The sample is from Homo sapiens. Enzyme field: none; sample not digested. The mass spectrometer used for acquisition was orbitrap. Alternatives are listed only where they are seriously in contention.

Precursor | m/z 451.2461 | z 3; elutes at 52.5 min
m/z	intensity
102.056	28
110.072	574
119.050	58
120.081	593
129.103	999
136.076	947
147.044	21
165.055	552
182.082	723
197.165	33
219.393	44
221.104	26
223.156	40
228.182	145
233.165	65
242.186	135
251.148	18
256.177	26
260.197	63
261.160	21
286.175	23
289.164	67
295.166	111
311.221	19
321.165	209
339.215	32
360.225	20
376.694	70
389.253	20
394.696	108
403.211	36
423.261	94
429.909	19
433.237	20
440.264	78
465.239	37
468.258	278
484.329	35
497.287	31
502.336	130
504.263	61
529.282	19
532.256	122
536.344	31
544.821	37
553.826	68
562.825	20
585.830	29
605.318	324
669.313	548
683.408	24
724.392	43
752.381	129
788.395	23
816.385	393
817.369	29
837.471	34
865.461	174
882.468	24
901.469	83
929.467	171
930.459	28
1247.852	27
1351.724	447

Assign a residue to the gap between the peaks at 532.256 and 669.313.
The observed gap, 137.057, agrees with the residue mass of histidine (H), 137.059.

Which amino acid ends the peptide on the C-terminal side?
Tyrosine, symbol Y.

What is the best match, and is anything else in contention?
RVM[+15.9949]EHFIKLY (confidence 0.99)

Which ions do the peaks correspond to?
102.06 is E immonium, 110.07 is H immonium, 120.08 is b2-NH3++, 136.08 is Y immonium, 182.08 is y1, 228.18 is a2, 233.17 is int. FI-CO, 242.19 is int. IK, 256.18 is b2, 261.16 is int. FI, 295.17 is y2, 339.22 is b3-CH4SO, 389.25 is int. FIK, 403.21 is b3, 423.26 is y3, 429.91 is parent-CH4SO+++, 465.24 is b7++, 468.26 is b4-CH4SO, 504.26 is a4, 529.28 is b8++, 532.26 is b4, 536.34 is y4, 585.83 is b9++, 605.32 is b5-CH4SO, 669.31 is b5, 683.41 is y5, 752.38 is b6-CH4SO, 816.39 is b6, 901.47 is a7, 929.47 is b7, 1351.72 is parent

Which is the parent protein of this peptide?
Endoplasmic reticulum chaperone BiP (HSPA5, P11021), residues 261 to 270.